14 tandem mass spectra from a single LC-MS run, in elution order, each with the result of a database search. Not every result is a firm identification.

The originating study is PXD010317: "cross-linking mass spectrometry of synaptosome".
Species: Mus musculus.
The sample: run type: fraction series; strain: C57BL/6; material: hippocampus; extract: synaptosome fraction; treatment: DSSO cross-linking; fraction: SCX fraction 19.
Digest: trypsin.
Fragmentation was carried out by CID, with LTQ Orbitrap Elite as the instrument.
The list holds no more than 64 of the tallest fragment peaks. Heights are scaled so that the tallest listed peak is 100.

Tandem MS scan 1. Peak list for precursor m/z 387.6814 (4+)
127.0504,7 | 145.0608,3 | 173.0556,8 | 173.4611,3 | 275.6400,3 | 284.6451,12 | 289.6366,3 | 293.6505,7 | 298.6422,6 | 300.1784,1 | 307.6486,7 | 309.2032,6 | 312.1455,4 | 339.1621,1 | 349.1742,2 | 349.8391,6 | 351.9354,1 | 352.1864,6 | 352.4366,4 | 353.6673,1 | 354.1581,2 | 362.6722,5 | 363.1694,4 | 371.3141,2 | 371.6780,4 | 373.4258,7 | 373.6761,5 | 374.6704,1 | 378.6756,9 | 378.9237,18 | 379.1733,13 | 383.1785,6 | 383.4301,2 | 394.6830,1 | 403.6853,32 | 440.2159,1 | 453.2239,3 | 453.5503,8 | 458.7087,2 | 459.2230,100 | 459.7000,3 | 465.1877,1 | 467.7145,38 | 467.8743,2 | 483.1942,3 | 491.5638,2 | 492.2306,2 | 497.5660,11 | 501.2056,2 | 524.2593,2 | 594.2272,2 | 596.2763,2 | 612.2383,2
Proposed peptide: GDGRDLQERGDSDK
Posterior probability: 99%
Modified residues: none | Precursor neutral mass: 1546.696 Da
Ion assignments: 145.0608 is a2 | 173.0556 is b2 | 298.6422 is b6-H2O++ | 307.6486 is b6++ | 312.1455 is y8+++ | 339.1621 is y6++ | 349.1742 is y3 | 349.8391 is y9+++ | 362.6722 is b7-H2O++ | 371.6780 is b7++ | 373.4258 is y13++++ | 373.6761 is y13++++ iso1 | 383.1785 is prec-H2O++++ | 383.4301 is prec-H2O++++ iso1 | 394.6830 is y7-H2O++ | 403.6853 is y7++ | 440.2159 is y11+++ | 458.7087 is y8-H2O++ | 459.2230 is y12+++ | 467.7145 is y8++ | 467.8743 is b13+++ | 483.1942 is b5-H2O | 497.5660 is y13+++ | 501.2056 is b5 | 524.2593 is y9++ | 596.2763 is b6-H2O

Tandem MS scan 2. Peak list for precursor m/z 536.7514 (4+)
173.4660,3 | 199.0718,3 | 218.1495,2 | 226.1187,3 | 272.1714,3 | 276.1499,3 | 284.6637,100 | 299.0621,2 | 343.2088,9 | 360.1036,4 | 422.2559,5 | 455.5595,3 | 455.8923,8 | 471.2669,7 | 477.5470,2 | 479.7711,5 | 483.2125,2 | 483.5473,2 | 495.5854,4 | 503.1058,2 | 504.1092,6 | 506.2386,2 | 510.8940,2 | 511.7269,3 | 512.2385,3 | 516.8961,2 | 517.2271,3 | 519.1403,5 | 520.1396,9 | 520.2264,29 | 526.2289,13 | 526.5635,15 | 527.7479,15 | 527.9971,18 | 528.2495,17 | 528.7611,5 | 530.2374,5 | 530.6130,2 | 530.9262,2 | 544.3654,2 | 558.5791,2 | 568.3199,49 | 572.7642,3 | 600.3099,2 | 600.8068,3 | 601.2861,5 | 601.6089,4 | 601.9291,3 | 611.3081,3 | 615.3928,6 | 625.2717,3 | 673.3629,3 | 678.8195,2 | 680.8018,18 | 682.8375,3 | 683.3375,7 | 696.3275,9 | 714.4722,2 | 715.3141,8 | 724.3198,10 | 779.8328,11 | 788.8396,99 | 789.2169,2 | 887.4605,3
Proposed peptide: RLEDSEREETDSEPQAPR
Posterior probability: 90%
Modified residues: none | Precursor neutral mass: 2142.976 Da
Ion assignments: 226.1187 is internal PQ | 272.1714 is y2 | 276.1499 is y5-NH3++ | 284.6637 is y5++ | 343.2088 is y3 | 471.2669 is y4 | 483.2125 is b12+++ | 483.5473 is b12+++ iso1 | 526.2289 is b13+++ | 526.5635 is b13+++ iso1 | 558.5791 is b14+++ | 568.3199 is y5 | 572.7642 is b9++ | 680.8018 is b11++ | 715.3141 is b12-H2O++ | 724.3198 is b12++ | 779.8328 is b13-H2O++ | 788.8396 is b13++

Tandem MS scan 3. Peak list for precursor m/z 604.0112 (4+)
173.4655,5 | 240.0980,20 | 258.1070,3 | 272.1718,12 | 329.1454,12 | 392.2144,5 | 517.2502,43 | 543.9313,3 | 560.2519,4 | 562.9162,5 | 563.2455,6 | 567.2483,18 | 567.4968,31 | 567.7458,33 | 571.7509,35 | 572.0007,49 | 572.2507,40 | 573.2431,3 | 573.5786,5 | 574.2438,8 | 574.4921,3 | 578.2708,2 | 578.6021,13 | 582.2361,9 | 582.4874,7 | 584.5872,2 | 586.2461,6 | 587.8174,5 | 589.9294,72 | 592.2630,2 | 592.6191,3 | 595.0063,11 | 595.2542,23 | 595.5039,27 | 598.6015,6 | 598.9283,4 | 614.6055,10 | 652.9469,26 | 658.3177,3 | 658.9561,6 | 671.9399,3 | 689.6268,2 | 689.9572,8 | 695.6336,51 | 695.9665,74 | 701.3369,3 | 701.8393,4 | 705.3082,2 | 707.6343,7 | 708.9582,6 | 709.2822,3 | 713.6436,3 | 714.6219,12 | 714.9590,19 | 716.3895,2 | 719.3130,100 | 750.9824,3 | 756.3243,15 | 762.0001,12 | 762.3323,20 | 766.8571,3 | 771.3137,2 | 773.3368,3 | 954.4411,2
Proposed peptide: (ac)-SQAQDYEC(cam)RSHHVDEQEPR
Posterior probability: 99%
Modified residues: acetylation on the N-terminus and carbamidomethylation on C8 | Precursor neutral mass: 2412.016 Da
Ion assignments: 240.0980 is b2-H2O | 258.1070 is b2 | 272.1718 is y2 | 329.1454 is b3 | 560.2519 is y13+++ | 571.7509 is y18++++ | 572.0007 is y18++++ iso1 | 572.2507 is y18++++ iso2 | 614.6055 is y14+++ | 652.9469 is y15+++ | 658.3177 is y5 | 695.6336 is y16+++ | 695.9665 is y16+++ iso1 | 714.6219 is b17+++ | 714.9590 is b17+++ iso1 | 719.3130 is y17+++ | 762.0001 is y18+++ | 762.3323 is y18+++ iso1 | 771.3137 is b12++ | 773.3368 is y6

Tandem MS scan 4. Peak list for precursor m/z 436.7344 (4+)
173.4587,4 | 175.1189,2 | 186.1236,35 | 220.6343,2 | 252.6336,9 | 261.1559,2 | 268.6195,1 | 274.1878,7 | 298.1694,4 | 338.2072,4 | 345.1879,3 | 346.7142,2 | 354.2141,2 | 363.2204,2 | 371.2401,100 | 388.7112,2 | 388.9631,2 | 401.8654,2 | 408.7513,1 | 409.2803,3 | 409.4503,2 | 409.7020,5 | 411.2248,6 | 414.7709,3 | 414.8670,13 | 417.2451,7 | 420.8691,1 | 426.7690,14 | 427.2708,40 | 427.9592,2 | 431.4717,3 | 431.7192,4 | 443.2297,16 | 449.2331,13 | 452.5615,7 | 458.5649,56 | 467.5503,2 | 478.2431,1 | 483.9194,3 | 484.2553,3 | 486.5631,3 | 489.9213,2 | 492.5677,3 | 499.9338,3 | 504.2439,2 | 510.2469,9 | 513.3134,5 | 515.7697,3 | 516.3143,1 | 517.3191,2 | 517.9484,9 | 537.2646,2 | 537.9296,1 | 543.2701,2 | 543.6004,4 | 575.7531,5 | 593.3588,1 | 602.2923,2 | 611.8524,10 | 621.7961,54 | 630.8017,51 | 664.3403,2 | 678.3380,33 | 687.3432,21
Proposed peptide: VEHEDRGPVPSGIPVR
Posterior probability: 90%
Modified residues: none | Precursor neutral mass: 1742.908 Da
Ion assignments: 175.1189 is y1 | 186.1236 is y3++ | 274.1878 is y2 | 354.2141 is y3-NH3 | 363.2204 is y7++ | 371.2401 is y3 | 401.8654 is b11+++ | 420.8691 is b12+++ | 458.5649 is b13+++ | 510.2469 is b9++ | 602.2923 is b11++ | 621.7961 is b12-H2O++ | 630.8017 is b12++ | 678.3380 is b13-H2O++ | 687.3432 is b13++

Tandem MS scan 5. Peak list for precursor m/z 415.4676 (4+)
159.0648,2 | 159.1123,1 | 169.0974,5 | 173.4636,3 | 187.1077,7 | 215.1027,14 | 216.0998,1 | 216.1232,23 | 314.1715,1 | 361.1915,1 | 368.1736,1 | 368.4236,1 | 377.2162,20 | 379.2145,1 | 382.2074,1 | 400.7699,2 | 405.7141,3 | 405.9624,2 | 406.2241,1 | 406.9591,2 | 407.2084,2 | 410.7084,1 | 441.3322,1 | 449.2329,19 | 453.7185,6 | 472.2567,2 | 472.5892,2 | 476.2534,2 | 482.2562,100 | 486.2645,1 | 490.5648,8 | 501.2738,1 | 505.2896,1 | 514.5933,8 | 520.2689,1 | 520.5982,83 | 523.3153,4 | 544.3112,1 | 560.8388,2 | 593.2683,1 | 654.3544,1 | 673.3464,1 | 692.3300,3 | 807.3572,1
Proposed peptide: VDVGRYTDVSTRYK
Posterior probability: 90%
Modified residues: none | Precursor neutral mass: 1657.841 Da
Ion assignments: 187.1077 is a2 | 215.1027 is b2 | 314.1715 is b3 | 377.2162 is y6++ | 449.2329 is y11+++ | 453.7185 is b8++ | 476.2534 is y8-H2O++ | 482.2562 is y12+++ | 520.5982 is y13+++ | 654.3544 is y5 | 673.3464 is y11++

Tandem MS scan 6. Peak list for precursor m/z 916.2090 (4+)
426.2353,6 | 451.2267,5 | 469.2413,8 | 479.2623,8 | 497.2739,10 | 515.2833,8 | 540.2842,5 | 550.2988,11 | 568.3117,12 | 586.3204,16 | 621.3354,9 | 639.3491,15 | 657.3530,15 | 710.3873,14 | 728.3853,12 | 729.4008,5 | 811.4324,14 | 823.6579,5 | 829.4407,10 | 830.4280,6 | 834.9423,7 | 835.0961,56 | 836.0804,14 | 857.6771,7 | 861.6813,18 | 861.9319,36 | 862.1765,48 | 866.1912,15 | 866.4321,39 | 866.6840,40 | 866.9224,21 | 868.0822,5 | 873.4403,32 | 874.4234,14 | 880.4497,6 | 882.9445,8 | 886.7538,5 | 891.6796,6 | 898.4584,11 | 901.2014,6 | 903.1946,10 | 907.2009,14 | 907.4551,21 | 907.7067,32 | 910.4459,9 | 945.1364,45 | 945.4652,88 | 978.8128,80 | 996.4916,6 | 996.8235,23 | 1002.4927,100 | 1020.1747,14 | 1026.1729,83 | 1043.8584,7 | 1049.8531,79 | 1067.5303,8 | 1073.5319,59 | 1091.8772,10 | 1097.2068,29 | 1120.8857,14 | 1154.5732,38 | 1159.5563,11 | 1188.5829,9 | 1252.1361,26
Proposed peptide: VTTAAAAAATSQDPEQHLTELREPASGTNQRQPSK
Posterior probability: 90%
Modified residues: none | Precursor neutral mass: 3660.807 Da
Ion assignments: 426.2353 is b5-H2O | 497.2739 is b6-H2O | 515.2833 is b6 | 568.3117 is b7-H2O | 586.3204 is b7 | 639.3491 is b8-H2O | 657.3530 is b8 | 710.3873 is b9-H2O | 728.3853 is b9 | 811.4324 is b10-H2O | 829.4407 is b10 | 834.9423 is y15++ | 835.0961 is y22+++ | 873.4403 is y23+++ | 898.4584 is b11-H2O | 945.1364 is y25+++ | 945.4652 is y25+++ iso1 | 978.8128 is y26+++ | 1002.4927 is y27+++ | 1026.1729 is y28+++ | 1049.8531 is y29+++ | 1073.5319 is y30+++ | 1097.2068 is y31+++ | 1120.8857 is y32+++ | 1154.5732 is y33+++ | 1159.5563 is b13 | 1252.1361 is y22++

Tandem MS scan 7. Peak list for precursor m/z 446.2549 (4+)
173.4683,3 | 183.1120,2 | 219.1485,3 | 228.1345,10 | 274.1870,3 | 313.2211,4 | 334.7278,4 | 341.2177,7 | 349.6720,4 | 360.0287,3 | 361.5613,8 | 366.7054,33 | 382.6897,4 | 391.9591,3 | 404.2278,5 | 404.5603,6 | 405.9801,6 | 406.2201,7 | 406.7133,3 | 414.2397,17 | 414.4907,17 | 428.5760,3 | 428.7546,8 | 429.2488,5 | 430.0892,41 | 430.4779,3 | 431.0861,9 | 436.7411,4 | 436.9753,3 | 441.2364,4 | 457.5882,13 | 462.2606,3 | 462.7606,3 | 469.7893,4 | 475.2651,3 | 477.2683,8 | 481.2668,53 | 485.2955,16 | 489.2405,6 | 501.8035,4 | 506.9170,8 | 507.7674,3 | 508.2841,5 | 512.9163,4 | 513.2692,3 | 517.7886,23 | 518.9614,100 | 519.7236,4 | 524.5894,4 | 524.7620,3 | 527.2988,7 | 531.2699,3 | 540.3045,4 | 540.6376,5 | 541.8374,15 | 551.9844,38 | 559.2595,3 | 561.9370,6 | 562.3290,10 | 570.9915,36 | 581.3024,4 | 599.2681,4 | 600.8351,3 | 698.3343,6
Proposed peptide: AGVLASLRSPEAEAVRR
Posterior probability: 90%
Modified residues: none | Precursor neutral mass: 1780.990 Da
Ion assignments: 228.1345 is b3 | 313.2211 is a4 | 341.2177 is b4 | 414.2397 is y15++++ | 414.4907 is y15++++ iso1 | 428.5760 is y11+++ | 457.5882 is y12+++ | 481.2668 is y13+++ | 507.7674 is y9++ | 518.9614 is y14+++ | 551.9844 is y15+++ | 570.9915 is y16+++

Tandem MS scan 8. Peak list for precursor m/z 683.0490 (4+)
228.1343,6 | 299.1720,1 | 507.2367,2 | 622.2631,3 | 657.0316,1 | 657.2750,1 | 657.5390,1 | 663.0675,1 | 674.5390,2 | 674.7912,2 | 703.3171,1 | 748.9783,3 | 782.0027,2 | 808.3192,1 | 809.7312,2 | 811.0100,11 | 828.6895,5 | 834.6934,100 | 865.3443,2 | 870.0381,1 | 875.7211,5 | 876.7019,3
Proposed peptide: NIASVGFHEDGRWMYTGGEDC(cam)TAR
Posterior probability: 90%
Modified residues: carbamidomethylation on C21 | Precursor neutral mass: 2728.167 Da
Ion assignments: 228.1343 is b2 | 299.1720 is b3 | 507.2367 is y4 | 622.2631 is y5 | 703.3171 is b19+++ | 748.9783 is y19+++ | 782.0027 is y20+++ | 808.3192 is y7 | 811.0100 is y21+++ | 828.6895 is b22+++ | 834.6934 is y22+++ | 865.3443 is y8

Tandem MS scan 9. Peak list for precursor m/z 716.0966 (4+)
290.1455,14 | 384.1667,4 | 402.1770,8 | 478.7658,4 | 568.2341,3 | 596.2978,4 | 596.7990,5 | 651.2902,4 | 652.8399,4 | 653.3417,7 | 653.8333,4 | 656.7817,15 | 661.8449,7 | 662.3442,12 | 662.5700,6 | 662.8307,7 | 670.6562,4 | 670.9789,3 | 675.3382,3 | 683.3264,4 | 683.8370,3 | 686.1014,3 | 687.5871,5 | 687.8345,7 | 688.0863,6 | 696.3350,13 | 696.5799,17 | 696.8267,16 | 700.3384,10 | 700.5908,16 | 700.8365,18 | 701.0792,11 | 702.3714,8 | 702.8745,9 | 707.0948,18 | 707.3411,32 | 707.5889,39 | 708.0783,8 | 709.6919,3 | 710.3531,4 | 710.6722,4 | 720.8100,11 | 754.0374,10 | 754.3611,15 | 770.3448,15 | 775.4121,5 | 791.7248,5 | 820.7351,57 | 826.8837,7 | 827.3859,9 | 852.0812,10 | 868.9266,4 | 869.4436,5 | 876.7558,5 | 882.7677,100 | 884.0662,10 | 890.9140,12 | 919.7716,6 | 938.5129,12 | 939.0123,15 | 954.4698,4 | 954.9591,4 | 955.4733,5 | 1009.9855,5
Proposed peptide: NTWSILHTQGALVQGGYGHSSVYDDR
Posterior probability: 99%
Modified residues: none | Precursor neutral mass: 2860.357 Da
Ion assignments: 290.1455 is y2 | 384.1667 is b3-H2O | 402.1770 is b3 | 568.2341 is y4 | 596.2978 is b11-H2O++ | 596.7990 is b11-NH3++ | 652.8399 is b12-H2O++ | 653.3417 is b12-NH3++ | 656.7817 is y12++ | 661.8449 is b12++ | 670.6562 is y19+++ | 687.5871 is y25++++ | 687.8345 is y25++++ iso1 | 688.0863 is y25++++ iso2 | 702.3714 is b13-H2O++ | 702.8745 is b13-NH3++ | 720.8100 is y13++ | 754.0374 is y21+++ | 770.3448 is y14++ | 775.4121 is b14++ | 791.7248 is y22+++ | 820.7351 is y23+++ | 826.8837 is y15++ | 827.3859 is y15++ iso1 | 882.7677 is y24+++ | 890.9140 is y17++ | 954.9591 is y18++

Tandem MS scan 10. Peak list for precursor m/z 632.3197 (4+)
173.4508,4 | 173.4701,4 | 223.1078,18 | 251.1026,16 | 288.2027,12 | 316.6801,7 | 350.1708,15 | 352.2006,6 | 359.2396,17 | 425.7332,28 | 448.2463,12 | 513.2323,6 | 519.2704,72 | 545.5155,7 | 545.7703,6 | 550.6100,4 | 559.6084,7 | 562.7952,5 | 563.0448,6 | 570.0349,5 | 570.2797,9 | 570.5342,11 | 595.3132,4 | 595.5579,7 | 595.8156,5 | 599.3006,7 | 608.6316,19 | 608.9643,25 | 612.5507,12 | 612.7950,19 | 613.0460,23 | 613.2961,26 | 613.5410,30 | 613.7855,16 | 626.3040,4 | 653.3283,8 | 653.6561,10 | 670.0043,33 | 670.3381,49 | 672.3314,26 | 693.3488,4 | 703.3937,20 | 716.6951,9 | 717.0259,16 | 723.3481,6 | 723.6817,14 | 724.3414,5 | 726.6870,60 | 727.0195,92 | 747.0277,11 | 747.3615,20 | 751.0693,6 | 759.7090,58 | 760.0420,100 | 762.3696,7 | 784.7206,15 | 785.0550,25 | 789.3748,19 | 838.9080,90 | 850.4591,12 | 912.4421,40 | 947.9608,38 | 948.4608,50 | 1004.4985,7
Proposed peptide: GGNRITQEVQGAHDGGVFALC(cam)ALR
Posterior probability: 90%
Modified residues: carbamidomethylation on C21 | Precursor neutral mass: 2525.250 Da
Ion assignments: 288.2027 is y2 | 316.6801 is y5++ | 352.2006 is y6++ | 359.2396 is y3 | 425.7332 is y7++ | 519.2704 is y4 | 559.6084 is b17+++ | 608.6316 is b18+++ | 608.9643 is b18+++ iso1 | 670.0043 is b20+++ | 670.3381 is b20+++ iso1 | 703.3937 is y6 | 723.3481 is b21+++ | 723.6817 is b21+++ iso1 | 747.0277 is b22+++ | 747.3615 is b22+++ iso1 | 784.7206 is b23+++ | 785.0550 is b23+++ iso1 | 789.3748 is b16++ | 838.9080 is b17++ | 850.4591 is y7 | 912.4421 is b18++ | 947.9608 is b19++ | 948.4608 is b19++ iso1 | 1004.4985 is b20++

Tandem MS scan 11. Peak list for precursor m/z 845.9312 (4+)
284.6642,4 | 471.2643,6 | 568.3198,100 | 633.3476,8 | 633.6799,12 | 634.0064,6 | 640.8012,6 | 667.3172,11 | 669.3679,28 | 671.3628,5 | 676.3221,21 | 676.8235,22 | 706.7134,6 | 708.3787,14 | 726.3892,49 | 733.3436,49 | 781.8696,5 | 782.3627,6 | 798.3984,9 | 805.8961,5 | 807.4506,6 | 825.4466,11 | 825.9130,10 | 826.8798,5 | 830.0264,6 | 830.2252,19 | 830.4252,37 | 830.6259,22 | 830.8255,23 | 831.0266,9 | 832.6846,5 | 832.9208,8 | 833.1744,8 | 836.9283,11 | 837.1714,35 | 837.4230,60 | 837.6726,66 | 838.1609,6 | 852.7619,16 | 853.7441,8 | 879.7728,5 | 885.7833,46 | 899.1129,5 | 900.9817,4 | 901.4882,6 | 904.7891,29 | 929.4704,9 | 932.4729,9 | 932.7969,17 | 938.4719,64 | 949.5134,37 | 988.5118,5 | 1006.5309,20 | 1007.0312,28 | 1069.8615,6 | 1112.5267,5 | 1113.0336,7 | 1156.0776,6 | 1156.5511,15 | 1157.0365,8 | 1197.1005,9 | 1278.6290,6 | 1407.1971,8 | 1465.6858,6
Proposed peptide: LHYVHSTPGGSGSANPPVLSTVYAYVGTPPAQR
Posterior probability: 90%
Modified residues: none | Precursor neutral mass: 3379.696 Da
Ion assignments: 284.6642 is y5++ | 471.2643 is y4 | 568.3198 is y5 | 640.8012 is b13++ | 667.3172 is b14-H2O++ | 669.3679 is y6 | 676.3221 is b14++ | 676.8235 is b14++ iso1 | 708.3787 is y7-H2O | 726.3892 is y7 | 733.3436 is b15++ | 781.8696 is b16++ | 798.3984 is b24+++ | 807.4506 is y8-H2O | 825.4466 is y8 | 852.7619 is b25+++ | 885.7833 is b26+++ | 900.9817 is y17-H2O++ | 901.4882 is y17-NH3++ | 904.7891 is b27+++ | 938.4719 is b28+++ | 949.5134 is y18-H2O++ | 988.5118 is y9 | 1006.5309 is y19-H2O++ | 1007.0312 is y19-NH3++ | 1197.1005 is b24++ | 1278.6290 is b25++ | 1407.1971 is b28++ | 1465.6858 is b15

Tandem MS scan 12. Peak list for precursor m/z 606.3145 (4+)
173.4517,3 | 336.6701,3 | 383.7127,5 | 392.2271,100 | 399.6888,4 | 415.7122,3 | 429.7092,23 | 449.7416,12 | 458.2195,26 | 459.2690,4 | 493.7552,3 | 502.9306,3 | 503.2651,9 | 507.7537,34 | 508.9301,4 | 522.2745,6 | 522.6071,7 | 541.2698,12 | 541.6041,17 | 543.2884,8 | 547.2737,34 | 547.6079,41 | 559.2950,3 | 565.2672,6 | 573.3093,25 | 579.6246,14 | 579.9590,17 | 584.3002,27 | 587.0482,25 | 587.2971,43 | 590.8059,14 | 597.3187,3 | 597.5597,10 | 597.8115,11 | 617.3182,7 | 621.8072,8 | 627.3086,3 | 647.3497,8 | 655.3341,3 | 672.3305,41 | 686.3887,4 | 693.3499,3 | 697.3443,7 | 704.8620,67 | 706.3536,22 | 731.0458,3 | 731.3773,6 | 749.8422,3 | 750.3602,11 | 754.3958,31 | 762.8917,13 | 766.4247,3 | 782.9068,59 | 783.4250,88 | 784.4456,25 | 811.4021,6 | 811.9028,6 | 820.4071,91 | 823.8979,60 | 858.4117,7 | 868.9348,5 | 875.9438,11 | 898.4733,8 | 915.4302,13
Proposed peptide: EGAIHREELVYNLDPLNNLGR
Posterior probability: 90%
Modified residues: none | Precursor neutral mass: 2421.229 Da
Ion assignments: 383.7127 is y7-NH3++ | 392.2271 is y7++ | 449.7416 is y8++ | 459.2690 is y4 | 508.9301 is b13+++ | 547.2737 is b14+++ | 547.6079 is b14+++ iso1 | 573.3093 is y5 | 579.6246 is b15+++ | 579.9590 is b15+++ iso1 | 617.3182 is b16+++ | 655.3341 is b17+++ | 686.3887 is y6 | 693.3499 is b18+++ | 697.3443 is b12-H2O++ | 706.3536 is b12++ | 731.0458 is b19+++ | 731.3773 is b19+++ iso1 | 762.8917 is b13++ | 766.4247 is y7-NH3 | 811.4021 is b14-H2O++ | 811.9028 is b14-NH3++ | 820.4071 is b14++ | 868.9348 is b15++ | 898.4733 is y8
Likely also present: RIDSAEWGVDLPSVEAQLGSHR (4+), giving 543.2884 is b5 | 672.3305 is b6 | 858.4117 is b7 | 915.4302 is b8

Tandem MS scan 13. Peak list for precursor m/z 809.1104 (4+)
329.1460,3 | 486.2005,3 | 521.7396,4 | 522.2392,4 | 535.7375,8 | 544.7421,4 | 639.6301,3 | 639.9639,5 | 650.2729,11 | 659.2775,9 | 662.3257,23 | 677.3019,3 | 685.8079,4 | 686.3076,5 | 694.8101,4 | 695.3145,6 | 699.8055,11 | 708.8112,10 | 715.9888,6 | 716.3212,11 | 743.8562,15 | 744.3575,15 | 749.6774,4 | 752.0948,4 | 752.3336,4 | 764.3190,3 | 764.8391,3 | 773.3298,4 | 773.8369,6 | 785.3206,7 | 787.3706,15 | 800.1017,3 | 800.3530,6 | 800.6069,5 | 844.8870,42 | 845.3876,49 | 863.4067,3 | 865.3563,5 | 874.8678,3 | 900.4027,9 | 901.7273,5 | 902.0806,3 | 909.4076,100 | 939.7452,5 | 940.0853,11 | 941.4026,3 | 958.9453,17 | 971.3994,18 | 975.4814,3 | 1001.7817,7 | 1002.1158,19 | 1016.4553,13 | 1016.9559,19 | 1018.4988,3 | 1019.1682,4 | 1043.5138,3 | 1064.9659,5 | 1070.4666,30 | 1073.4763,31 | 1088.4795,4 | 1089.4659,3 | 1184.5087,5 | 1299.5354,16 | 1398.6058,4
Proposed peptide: ETWDDRWVNDVEDSYGQQWTYEQRK
Posterior probability: 90%
Modified residues: none | Precursor neutral mass: 3232.412 Da
Ion assignments: 329.1460 is internal VND | 486.2005 is b7-H2O++ | 535.7375 is b8-H2O++ | 544.7421 is b8++ | 639.6301 is y15+++ | 639.9639 is y15+++ iso1 | 650.2729 is b10-H2O++ | 659.2775 is b10++ | 662.3257 is y10++ | 699.8055 is b11-H2O++ | 708.8112 is b11++ | 715.9888 is y17+++ | 716.3212 is y17+++ iso1 | 743.8562 is y11++ | 744.3575 is y11++ iso1 | 773.3298 is b12++ | 773.8369 is b12++ iso1 | 785.3206 is b6-H2O | 787.3706 is y12++ | 844.8870 is y13++ | 845.3876 is y13++ iso1 | 865.3563 is b14-H2O++ | 900.4027 is y14-H2O++ | 909.4076 is y14++ | 939.7452 is y22+++ | 940.0853 is y22+++ iso1 | 958.9453 is y15++ | 971.3994 is b7-H2O | 1001.7817 is y23+++ | 1002.1158 is y23+++ iso1 | 1016.4553 is y16++ | 1016.9559 is y16++ iso1 | 1064.9659 is y17-NH3++ | 1070.4666 is b8-H2O | 1073.4763 is y17++ | 1088.4795 is b8 | 1184.5087 is b9-H2O | 1299.5354 is b10-H2O | 1398.6058 is b11-H2O

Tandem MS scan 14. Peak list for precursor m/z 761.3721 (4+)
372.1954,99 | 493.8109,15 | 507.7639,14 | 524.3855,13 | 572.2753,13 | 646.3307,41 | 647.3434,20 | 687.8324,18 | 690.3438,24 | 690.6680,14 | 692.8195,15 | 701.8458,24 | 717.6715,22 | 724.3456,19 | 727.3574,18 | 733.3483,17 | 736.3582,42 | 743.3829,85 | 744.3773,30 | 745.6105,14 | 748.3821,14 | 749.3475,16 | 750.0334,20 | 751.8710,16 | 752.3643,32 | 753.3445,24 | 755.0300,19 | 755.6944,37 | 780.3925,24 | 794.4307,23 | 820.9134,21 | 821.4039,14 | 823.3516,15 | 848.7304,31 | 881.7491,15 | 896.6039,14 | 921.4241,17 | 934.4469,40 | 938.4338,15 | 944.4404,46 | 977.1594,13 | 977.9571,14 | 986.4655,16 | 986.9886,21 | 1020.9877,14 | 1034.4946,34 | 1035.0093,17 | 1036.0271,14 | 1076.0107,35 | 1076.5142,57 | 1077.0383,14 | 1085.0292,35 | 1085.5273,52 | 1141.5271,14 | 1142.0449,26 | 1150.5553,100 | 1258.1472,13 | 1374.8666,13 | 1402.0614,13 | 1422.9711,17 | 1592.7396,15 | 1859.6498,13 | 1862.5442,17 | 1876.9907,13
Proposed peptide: VLADRFGSPADSWWRPEPTMPPTSWR
Posterior probability: 60%
Precursor neutral mass: 3041.459 Da
Ion assignments: 372.1954 is y6++ | 507.7639 is b10++ | 646.3307 is y5 | 701.8458 is b13++ | 743.3829 is y6 | 820.9134 is y13++ | 1034.4946 is b18++ | 1076.0107 is b19-H2O++ | 1076.5142 is b19-NH3++ | 1085.0292 is b19++ | 1085.5273 is b19++ iso1 | 1141.5271 is b20-H2O++ | 1142.0449 is b20-NH3++ | 1150.5553 is b20++